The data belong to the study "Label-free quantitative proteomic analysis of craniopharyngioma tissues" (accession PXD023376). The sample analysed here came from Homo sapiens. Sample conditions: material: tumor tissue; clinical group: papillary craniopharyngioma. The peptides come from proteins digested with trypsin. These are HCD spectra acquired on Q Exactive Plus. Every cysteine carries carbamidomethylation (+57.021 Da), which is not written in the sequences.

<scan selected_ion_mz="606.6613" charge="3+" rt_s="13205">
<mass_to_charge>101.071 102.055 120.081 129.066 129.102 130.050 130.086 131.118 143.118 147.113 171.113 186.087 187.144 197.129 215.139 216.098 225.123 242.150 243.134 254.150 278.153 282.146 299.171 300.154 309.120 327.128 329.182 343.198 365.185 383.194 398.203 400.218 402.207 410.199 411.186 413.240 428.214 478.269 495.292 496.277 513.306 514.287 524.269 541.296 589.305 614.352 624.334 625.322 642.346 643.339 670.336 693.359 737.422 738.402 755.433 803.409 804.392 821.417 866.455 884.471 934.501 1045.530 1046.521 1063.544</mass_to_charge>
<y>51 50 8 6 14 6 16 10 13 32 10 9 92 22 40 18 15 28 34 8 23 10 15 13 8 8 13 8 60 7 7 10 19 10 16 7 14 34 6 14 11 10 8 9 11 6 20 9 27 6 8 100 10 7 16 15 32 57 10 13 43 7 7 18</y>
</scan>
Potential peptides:
1. TLQGLEIELQSQLSMK (prob. 50%)
2. TIQGLEIELQSQLSMK (prob. 50%)
The I/L forms fit the peaks equally well.
Peaks accounted for for the first candidate: {"Imm-Q": 101.07, "Imm-E": 102.06, "y1-18": 129.10, "y1-17": 130.09, "GL-28 internal": 143.12, "y1": 147.11, "GL internal": 171.11, "QG internal": 186.09, "a2": 187.14, "b2-18": 197.13, "b2": 215.14, "QS internal": 216.10, "LE-18 internal": 225.12, "LQ internal": 242.15, "LE internal": 243.13, "y2": 278.15, "GLE-18 internal": 282.15, "LQG internal": 299.17, "GLE internal": 300.15, "LQS internal": 329.18, "b3": 343.20, "y3": 365.19, "b4-17": 383.19, "b4": 400.22, "y7-18^2": 402.21, "GLEI internal": 413.24, "QGLE internal": 428.21, "y4": 478.27, "b5-18": 495.29, "b5-17": 496.28, "b5": 513.31, "y5-17": 589.31, "a6": 614.35, "b6-18": 624.33, "b6-17": 625.32, "b6": 642.35, "y6": 693.36, "b7-18": 737.42, "b7": 755.43, "y7-18": 803.41, "y7-17": 804.39, "y7": 821.42, "b8-18": 866.46, "b8": 884.47, "y8": 934.50, "y9-18": 1045.53, "y9-17": 1046.52, "y9": 1063.54}